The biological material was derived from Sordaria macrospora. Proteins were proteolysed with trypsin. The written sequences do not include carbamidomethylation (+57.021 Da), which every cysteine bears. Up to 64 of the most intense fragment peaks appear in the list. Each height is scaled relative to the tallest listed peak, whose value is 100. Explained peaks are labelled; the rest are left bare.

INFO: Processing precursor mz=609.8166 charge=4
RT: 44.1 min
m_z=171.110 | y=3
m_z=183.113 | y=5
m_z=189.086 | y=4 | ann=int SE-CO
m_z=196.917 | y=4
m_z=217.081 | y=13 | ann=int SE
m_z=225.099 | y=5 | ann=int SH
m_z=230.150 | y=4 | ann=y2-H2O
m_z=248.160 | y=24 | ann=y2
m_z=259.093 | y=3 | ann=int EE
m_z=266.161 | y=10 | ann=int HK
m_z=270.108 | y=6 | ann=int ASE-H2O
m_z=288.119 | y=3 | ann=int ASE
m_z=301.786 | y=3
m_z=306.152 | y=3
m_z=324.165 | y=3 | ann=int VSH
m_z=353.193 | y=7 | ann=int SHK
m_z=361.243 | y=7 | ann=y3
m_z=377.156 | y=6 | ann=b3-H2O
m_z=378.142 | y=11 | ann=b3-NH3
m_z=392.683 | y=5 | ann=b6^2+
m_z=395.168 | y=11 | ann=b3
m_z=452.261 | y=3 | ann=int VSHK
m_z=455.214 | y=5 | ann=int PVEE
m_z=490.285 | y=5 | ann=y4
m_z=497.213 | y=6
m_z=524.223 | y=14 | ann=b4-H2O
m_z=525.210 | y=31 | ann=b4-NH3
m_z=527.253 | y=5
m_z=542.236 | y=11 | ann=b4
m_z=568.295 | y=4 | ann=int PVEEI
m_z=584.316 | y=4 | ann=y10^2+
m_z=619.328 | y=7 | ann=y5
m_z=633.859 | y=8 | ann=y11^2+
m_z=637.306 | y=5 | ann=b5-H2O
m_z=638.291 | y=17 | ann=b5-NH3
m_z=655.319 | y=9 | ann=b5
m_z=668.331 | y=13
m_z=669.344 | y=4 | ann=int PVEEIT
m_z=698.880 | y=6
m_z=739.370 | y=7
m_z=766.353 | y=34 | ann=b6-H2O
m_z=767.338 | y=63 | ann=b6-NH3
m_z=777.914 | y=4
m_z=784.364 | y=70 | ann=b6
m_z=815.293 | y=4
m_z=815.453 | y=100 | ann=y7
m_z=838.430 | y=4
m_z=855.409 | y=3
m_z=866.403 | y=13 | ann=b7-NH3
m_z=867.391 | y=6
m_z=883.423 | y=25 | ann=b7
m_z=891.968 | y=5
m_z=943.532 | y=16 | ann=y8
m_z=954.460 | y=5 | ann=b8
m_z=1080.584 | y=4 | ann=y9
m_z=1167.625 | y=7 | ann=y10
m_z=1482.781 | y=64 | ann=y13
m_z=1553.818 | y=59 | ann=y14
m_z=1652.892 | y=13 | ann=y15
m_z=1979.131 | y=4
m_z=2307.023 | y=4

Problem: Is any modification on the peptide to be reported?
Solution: No, there is none to report.

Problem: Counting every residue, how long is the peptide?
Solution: A total of 21 residues.

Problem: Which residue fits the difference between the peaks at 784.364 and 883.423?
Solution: Gap of 99.059 observed, consistent with residue mass 99.068 for valine (V).

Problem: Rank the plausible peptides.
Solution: QEHFLEVASEVSHKPVEEITK
Posterior probability: 99%

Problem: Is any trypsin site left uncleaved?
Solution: No.

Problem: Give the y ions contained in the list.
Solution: y2, y3, y4, y5, y7, y8, y9, y10, y11, y13, y14 and y15.

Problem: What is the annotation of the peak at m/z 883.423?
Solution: m/z 883.423: b7, the first 7 residues (QEHFLEV), charge 1+.

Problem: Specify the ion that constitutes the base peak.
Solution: m/z 815.453 corresponds to y7, i.e. the last 7 residues (PVEEITK), charge 1+.